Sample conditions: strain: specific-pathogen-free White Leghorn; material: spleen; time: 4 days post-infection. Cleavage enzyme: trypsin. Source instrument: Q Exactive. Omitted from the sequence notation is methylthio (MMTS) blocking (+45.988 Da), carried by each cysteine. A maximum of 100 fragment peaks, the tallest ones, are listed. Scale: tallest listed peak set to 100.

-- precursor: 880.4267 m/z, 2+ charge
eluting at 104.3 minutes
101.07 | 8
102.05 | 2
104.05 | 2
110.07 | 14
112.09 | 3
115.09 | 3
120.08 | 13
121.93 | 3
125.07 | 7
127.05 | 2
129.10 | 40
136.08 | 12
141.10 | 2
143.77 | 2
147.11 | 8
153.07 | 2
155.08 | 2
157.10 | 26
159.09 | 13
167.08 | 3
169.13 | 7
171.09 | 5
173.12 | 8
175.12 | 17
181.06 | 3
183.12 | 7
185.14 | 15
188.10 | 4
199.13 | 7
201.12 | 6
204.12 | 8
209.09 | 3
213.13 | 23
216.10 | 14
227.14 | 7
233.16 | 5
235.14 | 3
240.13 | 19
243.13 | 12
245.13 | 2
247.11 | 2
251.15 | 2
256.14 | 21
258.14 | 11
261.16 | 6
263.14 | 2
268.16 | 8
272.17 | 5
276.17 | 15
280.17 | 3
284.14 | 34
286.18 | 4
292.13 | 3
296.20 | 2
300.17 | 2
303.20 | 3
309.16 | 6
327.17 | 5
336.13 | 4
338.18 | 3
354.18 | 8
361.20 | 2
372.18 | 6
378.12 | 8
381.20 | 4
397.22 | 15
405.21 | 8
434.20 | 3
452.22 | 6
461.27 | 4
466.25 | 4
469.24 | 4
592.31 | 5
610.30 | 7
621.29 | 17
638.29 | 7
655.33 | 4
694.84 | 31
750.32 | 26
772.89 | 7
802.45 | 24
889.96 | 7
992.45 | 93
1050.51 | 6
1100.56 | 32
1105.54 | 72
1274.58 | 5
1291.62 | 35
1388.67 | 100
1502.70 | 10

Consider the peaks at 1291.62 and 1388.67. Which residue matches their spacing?
The residue matching the gap of 97.05 is proline (P), residue mass 97.05.

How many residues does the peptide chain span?
It has 15 residues.

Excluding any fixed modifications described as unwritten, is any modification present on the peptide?
No modification to report.

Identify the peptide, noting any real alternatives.
GVTNPWLLEESEETR
Estimated confidence: high, 99%

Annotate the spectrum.
1388.67 = y11 | 992.45 = y8 | 1105.54 = y9 | 129.10 = a2 | 1291.62 = y10 | 694.84 = y11²⁺ | 750.32 = y6 | 175.12 = y1 | 621.29 = y5 | 276.17 = y2 | 397.22 = int(PWL) | 216.10 = int(TN) | 159.09 = immonium W | 258.14 = b3 | 1502.70 = y12 | 354.18 = b4-H2O | 405.21 = y3 | 638.29 = b6-NH3 | 452.22 = b5-NH3 | 201.12 = int(VT) | 372.18 = b4 | 272.17 = int(WL-CO) | 1274.58 = y10-NH3 | 469.24 = b5 | 112.09 = immonium R-NH3 | 300.17 = int(WL)

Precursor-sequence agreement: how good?
Expected m/z 880.4285; deviation -2.0 ppm.

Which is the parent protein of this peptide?
Syntaxin-8 (STX8, A0A8V1AKX6), residues 135 to 149; number of other genes with the same peptide: 1.

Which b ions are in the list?
b3, b4 and b5.

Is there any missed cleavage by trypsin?
There are none.